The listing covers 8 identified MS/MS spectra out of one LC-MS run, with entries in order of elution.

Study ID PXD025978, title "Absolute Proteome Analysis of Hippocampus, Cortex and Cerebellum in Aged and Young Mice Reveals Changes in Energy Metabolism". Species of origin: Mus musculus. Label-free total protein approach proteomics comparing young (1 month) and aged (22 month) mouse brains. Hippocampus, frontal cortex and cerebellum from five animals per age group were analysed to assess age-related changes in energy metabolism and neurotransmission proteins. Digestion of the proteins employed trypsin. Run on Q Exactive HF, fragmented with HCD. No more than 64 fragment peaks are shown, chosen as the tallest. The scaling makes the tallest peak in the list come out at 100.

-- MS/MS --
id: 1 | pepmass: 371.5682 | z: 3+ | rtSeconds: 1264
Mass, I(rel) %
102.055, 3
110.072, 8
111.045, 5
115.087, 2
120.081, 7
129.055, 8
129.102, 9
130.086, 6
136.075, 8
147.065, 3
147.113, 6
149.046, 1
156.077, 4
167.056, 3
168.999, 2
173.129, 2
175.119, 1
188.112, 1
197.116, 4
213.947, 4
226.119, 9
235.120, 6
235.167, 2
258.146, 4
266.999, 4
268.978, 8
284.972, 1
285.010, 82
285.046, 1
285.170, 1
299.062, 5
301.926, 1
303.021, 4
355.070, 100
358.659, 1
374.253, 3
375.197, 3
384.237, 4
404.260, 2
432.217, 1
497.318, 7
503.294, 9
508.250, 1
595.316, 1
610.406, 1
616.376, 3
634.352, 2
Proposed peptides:
- QRVLLEARK (prob. 90%)
Mods: none
Chemical formula: C48H89N17O13
Precursor mass error: +0.2 ppm
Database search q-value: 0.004
Explained peaks: 147.11 y1+, 374.25 y3+, 503.29 y4+, 616.38 y5+, 285.17 b2+, 384.24 b3+, 497.32 b4+, 610.41 b5+, 129.10 y1-H2O+, 130.09 y1-NH3+, 102.06 immonium E

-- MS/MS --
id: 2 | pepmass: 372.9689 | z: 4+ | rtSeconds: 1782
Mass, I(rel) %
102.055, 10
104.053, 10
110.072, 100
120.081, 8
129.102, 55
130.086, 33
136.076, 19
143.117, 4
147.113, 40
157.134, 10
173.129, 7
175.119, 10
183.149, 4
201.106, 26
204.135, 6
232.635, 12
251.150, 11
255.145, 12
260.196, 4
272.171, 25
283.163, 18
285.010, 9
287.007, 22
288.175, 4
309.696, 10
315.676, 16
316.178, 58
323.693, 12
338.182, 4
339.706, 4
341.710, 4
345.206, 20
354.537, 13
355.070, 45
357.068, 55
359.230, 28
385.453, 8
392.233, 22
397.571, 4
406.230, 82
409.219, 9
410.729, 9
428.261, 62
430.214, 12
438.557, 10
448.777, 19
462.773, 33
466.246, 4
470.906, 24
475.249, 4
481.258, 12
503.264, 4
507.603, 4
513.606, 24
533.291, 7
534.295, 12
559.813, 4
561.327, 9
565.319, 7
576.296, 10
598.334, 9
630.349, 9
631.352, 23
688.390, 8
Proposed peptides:
- ARNRLAEIHGVPR (prob. 99%)
Mods: none
Chemical formula: C63H109N25O17
Precursor mass error: +2.1 ppm
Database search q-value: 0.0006
Source protein: Dihydropyrimidinase-related protein 4 (Dpysl4, O35098)
Protein's organism: Mus musculus
Explained peaks: 175.12 y1+, 272.17 y2+, 428.26 y4+, 565.32 y5+, 283.16 y5++, 339.71 y6++, 341.71 b6++, 406.23 b7++, 462.77 b8++, 354.54 b9+++, 559.81 b10++, 255.15 y2-NH3+, 481.26 b4-NH3+, 102.06 immonium E, 110.07 immonium H

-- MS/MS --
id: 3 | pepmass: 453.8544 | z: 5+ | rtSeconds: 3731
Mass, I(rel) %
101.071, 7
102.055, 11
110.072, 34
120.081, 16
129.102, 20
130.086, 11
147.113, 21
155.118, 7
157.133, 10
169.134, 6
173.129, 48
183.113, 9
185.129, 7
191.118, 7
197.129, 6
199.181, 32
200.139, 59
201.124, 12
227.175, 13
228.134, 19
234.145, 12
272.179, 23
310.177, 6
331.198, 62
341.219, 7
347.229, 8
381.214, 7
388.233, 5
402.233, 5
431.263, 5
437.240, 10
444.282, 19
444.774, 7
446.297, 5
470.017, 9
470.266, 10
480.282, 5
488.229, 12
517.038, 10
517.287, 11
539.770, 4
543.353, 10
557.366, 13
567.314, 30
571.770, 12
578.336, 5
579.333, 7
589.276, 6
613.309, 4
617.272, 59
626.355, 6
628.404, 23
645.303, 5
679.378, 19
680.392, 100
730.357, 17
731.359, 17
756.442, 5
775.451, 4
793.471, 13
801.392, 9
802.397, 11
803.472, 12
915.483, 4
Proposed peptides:
- TVSTHEVFLQRLSSHPVLSK (prob. 90%)
Mods: none
Chemical formula: C101H165N29O30
Precursor mass error: +3.5 ppm
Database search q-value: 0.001
Source protein: Sorting nexin-5 (Snx5, Q9D8U8)
Protein's organism: Mus musculus
Explained peaks: 147.11 y1+, 234.15 y2+, 347.23 y3+, 446.30 y4+, 543.35 y5+, 272.18 y5++, 756.44 y13++, 201.12 b2+, 129.10 y1-H2O+, 130.09 y1-NH3+, 183.11 b2-H2O+, 173.13 a2+, 101.07 immonium Q, 102.06 immonium E, 110.07 immonium H, 120.08 immonium F

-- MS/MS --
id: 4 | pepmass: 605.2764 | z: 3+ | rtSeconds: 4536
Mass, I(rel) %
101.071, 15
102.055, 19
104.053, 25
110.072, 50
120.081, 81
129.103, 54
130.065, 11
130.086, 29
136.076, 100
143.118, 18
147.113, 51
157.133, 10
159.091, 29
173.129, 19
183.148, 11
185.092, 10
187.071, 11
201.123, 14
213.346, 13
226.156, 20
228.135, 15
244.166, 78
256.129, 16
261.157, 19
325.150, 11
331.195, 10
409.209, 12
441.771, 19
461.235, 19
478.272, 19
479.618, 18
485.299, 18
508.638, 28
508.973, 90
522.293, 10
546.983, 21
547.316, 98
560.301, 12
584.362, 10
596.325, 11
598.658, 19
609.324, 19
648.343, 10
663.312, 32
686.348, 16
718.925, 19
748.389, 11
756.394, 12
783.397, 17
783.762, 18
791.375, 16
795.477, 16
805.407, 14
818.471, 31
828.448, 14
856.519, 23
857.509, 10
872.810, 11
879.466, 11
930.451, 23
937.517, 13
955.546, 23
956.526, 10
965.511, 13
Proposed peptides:
- LNLEDSGMYQCVAENK (prob. 90%)
Mods: none
Chemical formula: C75H120N20O28S2
Precursor mass error: +2.8 ppm
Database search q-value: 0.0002
Source protein: Contactin-2 (Cntn2, Q61330)
Protein's organism: Mus musculus
Explained peaks: 147.11 y1+, 261.16 y2+, 461.24 y4+, 560.30 y5+, 663.31 y6+, 791.38 y7+, 228.14 b2+, 129.10 y1-H2O+, 130.09 y1-NH3+, 101.07 immonium Q, 102.06 immonium E, 104.05 immonium M, 136.08 immonium Y

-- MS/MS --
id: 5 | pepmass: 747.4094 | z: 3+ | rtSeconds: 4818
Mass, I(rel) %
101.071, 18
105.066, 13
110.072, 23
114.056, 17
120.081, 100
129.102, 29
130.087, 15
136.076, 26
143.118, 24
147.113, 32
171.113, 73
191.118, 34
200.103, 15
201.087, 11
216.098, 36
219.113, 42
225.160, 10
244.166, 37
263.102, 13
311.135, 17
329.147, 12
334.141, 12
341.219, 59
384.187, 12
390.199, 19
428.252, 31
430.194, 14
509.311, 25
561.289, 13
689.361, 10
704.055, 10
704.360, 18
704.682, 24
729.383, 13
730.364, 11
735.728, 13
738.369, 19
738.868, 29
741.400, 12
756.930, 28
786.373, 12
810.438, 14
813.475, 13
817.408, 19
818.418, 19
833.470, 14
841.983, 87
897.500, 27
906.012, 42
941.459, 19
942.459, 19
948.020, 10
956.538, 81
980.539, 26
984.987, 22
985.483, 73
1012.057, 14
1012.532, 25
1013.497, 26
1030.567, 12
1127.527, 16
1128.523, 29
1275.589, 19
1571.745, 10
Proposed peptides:
- [Acetyl]-ASQTQGIQQLLQAEKRAAEK (prob. 90%)
Mods: acetylation on the N-terminus
Chemical formula: C94H162N30O33
Precursor mass error: +6.4 ppm
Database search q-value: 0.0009
Source protein: V-type proton ATPase subunit G 2 (Atp6v1g2, Q9WTT4)
Protein's organism: Mus musculus
Explained peaks: 147.11 y1+, 1030.57 y9+, 756.93 y13++, 813.48 y14++, 841.98 y15++, 906.01 y16++, 956.54 y17++, 114.06 b1+, 201.09 b2+, 329.15 b3+, 430.19 b4+, 129.10 y1-H2O+, 130.09 y1-NH3+, 833.47 y15-NH3++, 897.50 y16-NH3++, 948.02 y17-NH3++, 1012.06 y18-NH3++, 311.14 b3-H2O+, 741.40 precursor-H2O+++, 101.07 immonium Q

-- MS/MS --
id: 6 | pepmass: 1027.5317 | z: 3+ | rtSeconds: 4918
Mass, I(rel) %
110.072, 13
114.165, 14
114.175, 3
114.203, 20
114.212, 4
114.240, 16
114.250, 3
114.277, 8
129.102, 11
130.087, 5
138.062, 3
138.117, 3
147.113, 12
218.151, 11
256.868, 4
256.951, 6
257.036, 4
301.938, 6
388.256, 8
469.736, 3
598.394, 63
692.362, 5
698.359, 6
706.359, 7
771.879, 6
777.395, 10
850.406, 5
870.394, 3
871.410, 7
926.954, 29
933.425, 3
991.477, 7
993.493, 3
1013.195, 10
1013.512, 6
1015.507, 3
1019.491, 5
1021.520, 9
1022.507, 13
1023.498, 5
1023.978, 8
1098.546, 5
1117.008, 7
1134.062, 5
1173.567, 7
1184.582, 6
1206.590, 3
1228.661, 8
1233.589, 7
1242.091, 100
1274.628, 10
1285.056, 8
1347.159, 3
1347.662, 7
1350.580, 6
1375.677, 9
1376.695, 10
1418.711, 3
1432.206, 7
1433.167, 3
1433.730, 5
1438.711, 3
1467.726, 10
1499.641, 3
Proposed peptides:
- GRMGPPGRESVSLAGTPSDETLATDPLGLAK (prob. 90%)
Mods: none
Chemical formula: C130H218N38O46S
Precursor mass error: +4.0 ppm
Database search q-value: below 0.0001
Source protein: Liprin-alpha-3 (Ppfia3, P60469)
Protein's organism: Mus musculus
Explained peaks: 147.11 y1+, 218.15 y2+, 388.26 y4+, 598.39 y6+, 1228.66 y12+, 469.74 b9++, 698.36 b14++, 777.40 b16++, 926.95 b19++, 991.48 b20++, 1098.55 b22++, 1134.06 b23++, 1184.58 b24++, 1242.09 b25++, 1347.16 b27++, 1375.68 b28++, 1432.21 b29++, 1467.73 b30++, 129.10 y1-H2O+, 130.09 y1-NH3+, 1233.59 b25-NH3++, 1021.52 precursor-H2O+++, 1347.66 b27++ 13C

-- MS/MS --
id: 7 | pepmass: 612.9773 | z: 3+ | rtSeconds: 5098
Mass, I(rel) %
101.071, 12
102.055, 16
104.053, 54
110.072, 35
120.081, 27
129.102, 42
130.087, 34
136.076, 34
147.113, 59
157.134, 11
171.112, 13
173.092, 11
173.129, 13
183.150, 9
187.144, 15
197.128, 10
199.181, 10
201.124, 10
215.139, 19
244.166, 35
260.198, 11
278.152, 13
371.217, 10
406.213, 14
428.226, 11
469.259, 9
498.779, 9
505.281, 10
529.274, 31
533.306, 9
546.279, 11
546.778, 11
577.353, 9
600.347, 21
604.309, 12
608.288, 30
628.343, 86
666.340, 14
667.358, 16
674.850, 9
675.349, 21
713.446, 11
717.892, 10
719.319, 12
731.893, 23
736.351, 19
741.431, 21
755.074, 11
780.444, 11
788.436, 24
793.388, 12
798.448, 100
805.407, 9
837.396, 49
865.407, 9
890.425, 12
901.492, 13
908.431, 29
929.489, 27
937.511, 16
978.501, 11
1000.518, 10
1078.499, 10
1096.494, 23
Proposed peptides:
- RVGDTVLGMATQCVQMK (prob. 99%)
Mods: none
Chemical formula: C75H133N23O24S3
Precursor mass error: +2.4 ppm
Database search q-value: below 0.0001
Source protein: Protein argonaute-2 (Ago2, Q8CJG0)
Protein's organism: Mus musculus
Explained peaks: 147.11 y1+, 278.15 y2+, 406.21 y3+, 505.28 y4+, 608.29 y5+, 736.35 y6+, 837.40 y7+, 908.43 y8+, 1096.49 y10+, 428.23 b4+, 529.27 b5+, 628.34 b6+, 741.43 b7+, 371.22 b7++, 798.45 b8+, 929.49 b9+, 1000.52 b10+, 129.10 y1-H2O+, 130.09 y1-NH3+, 719.32 y6-NH3+, 890.43 y8-H2O+, 120.08 b2-NH3++, 780.44 b8-H2O+, 600.35 a6+, 901.49 a9+, 171.11 int. LG, 173.09 int. AT, 173.13 int. TV-CO, 201.12 int. TV, 101.07 immonium Q, 104.05 immonium M

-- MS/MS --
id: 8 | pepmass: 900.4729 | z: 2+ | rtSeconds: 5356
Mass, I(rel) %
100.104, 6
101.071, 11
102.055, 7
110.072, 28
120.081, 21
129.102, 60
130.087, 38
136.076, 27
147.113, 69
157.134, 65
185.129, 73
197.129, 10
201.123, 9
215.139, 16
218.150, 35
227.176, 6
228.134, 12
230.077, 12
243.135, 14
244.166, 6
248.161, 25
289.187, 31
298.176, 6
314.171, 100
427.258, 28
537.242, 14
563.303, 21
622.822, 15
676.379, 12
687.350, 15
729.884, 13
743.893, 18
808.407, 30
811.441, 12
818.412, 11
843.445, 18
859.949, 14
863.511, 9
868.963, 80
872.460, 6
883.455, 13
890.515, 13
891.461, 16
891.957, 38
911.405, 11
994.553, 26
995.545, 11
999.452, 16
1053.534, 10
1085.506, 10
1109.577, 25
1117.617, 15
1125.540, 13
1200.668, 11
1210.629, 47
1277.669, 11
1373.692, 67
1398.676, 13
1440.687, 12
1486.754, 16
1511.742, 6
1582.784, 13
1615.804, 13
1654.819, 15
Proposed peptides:
- AIEIYTDMGRFTIAAK (prob. 99%)
Mods: none
Chemical formula: C81H130N20O24S
Precursor mass error: +1.4 ppm
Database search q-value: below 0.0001
Source protein: Alpha-soluble NSF attachment protein (Napa, Q9DB05)
Protein's organism: Mus musculus
Explained peaks: 147.11 y1+, 218.15 y2+, 289.19 y3+, 863.51 y8+, 994.55 y9+, 1109.58 y10+, 1210.63 y11+, 1373.69 y12+, 687.35 y12++, 743.89 y13++, 1615.80 y14+, 808.41 y14++, 185.13 b2+, 314.17 b3+, 427.26 b4+, 1398.68 b12+, 1511.74 b13+, 1582.78 b14+, 129.10 y1-H2O+, 130.09 y1-NH3+, 201.12 y2-NH3+, 818.41 b15-H2O++, 157.13 a2+, 891.46 precursor-H2O++, 891.96 precursor-NH3++, 197.13 int. TI-H2O, 215.14 int. TI, 243.14 int. IE, 102.06 immonium E, 120.08 immonium F, 136.08 immonium Y